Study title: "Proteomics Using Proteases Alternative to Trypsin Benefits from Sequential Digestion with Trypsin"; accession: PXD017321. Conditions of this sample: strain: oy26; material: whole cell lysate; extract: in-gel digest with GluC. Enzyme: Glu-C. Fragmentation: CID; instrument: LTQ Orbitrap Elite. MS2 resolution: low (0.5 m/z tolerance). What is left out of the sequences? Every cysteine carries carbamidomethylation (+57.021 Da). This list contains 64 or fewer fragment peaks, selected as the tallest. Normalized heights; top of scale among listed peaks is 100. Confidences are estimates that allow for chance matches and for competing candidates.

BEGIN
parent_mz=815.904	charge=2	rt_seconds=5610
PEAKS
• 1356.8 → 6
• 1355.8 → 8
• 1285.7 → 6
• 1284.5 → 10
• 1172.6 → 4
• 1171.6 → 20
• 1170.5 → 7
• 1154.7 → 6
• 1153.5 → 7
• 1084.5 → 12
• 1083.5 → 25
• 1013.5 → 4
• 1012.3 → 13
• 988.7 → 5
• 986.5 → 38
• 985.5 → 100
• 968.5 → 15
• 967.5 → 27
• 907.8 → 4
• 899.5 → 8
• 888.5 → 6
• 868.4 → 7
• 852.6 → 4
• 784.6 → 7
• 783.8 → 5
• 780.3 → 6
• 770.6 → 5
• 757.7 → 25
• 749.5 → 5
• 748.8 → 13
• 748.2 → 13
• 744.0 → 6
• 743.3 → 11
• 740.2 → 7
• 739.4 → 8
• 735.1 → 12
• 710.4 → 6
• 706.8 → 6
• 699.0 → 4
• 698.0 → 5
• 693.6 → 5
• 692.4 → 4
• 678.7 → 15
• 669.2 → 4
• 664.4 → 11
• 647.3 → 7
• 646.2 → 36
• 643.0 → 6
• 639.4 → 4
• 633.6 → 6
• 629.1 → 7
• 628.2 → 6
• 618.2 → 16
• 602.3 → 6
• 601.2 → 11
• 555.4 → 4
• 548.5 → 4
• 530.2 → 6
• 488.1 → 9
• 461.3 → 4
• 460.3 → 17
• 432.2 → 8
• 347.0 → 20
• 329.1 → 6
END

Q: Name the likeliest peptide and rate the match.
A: CADLWPRIASNAGTV 99%

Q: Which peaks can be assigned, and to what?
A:
m/z 347.0: b3 or y4
m/z 432.2: a4
m/z 460.3: b4
m/z 530.2: y6-H2O
m/z 601.2: y7-H2O
m/z 618.2: a5
m/z 628.2: b5-H2O
m/z 646.2: b5
m/z 647.3: b5 isotope
m/z 743.3: b6
m/z 888.5: y9
m/z 899.5: b7
m/z 967.5: y10-H2O
m/z 968.5: y10-H2O isotope
m/z 985.5: y10
m/z 986.5: y10 isotope
m/z 1012.3: b8
m/z 1013.5: b8 isotope
m/z 1083.5: b9
m/z 1084.5: b9 isotope
m/z 1170.5: b10
m/z 1171.6: y11
m/z 1172.6: y11 isotope
m/z 1284.5: b11 or y12
m/z 1355.8: b12
m/z 1356.8: b12 isotope

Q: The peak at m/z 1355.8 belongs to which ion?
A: mz=1355.8; ion=b12; description=the first 12 residues (CADLWPRIASNA), charge 1+

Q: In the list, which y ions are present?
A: y9, y10 and y11.

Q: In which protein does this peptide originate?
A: Large ribosomal subunit protein uL14A (rpl2301, P0CT60), residues 124 to 138.